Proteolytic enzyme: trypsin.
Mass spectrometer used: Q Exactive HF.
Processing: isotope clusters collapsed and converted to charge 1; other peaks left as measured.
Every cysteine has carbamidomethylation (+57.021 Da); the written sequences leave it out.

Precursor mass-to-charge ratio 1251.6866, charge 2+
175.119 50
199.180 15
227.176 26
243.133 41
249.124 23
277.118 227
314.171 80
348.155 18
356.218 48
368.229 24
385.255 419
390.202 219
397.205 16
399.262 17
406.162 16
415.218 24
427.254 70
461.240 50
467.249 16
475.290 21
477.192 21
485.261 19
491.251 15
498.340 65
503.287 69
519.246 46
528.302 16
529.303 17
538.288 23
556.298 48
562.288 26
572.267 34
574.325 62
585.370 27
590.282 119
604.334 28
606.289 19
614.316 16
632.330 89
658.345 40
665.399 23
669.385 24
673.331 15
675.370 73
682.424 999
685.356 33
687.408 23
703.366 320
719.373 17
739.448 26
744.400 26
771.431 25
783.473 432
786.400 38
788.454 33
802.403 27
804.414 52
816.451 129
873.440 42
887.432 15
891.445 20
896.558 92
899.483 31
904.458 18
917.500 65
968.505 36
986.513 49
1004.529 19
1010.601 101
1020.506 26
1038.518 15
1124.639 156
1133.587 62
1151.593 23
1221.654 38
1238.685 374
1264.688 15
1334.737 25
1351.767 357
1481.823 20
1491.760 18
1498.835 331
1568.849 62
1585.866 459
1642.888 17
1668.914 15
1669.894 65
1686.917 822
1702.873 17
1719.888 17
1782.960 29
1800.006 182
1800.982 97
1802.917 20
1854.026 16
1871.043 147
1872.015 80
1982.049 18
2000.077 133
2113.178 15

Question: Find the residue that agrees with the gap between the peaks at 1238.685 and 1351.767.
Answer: The gap is 113.082, which matches leucine or isoleucine (L/I), residue mass 113.084.

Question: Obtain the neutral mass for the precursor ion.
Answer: Taking the proton mass 1.00728 off the m/z and then multiplying by 2 gives 2501.359 Da.

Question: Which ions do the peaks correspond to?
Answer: 175.12: y1; 199.18: internal IL-CO; 227.18: internal IL; 243.13: internal EI; 249.12: a2; 277.12: b2; 314.17: internal LEA; 356.22: internal EIL; 368.23: y3-NH3; 385.26: y3; 390.20: b3; 415.22: internal EAIT; 427.25: internal ILEA; 475.29: a4; 485.26: internal EILE; 498.34: y4; 503.29: b4; 585.37: y5; 604.33: a5; 614.32: b5-H2O; 632.33: b5; 665.40: y6-NH3; 675.37: a6; 682.42: y6; 685.36: b6-H2O; 703.37: b6; 783.47: y7; 788.45: a7; 816.45: b7; 896.56: y8; 899.48: b8-H2O; 917.50: b8; 986.51: b9-H2O; 1004.53: b9; 1010.60: y9; 1124.64: y10; 1133.59: b10-H2O; 1151.59: b10; 1221.65: y11-NH3; 1238.69: y11; 1264.69: b11; 1334.74: y12-NH3; 1351.77: y12; 1481.82: y13-NH3; 1498.84: y13; 1568.85: y14-NH3; 1585.87: y14; 1668.91: y15-H2O; 1669.89: y15-NH3; 1686.92: y15; 1702.87: b15-NH3; 1719.89: b15; 1782.96: y16-NH3; 1800.01: y16; 1802.92: b16-H2O; 1854.03: y17-NH3; 1871.04: y17; 2000.08: y18; 2113.18: y19

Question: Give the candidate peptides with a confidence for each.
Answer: FEILEAITSFLNNNITPSLPLR (prob. 99%)

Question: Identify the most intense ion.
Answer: At m/z 682.424: y6, corresponding to the last 6 residues (PSLPLR), charge 1+.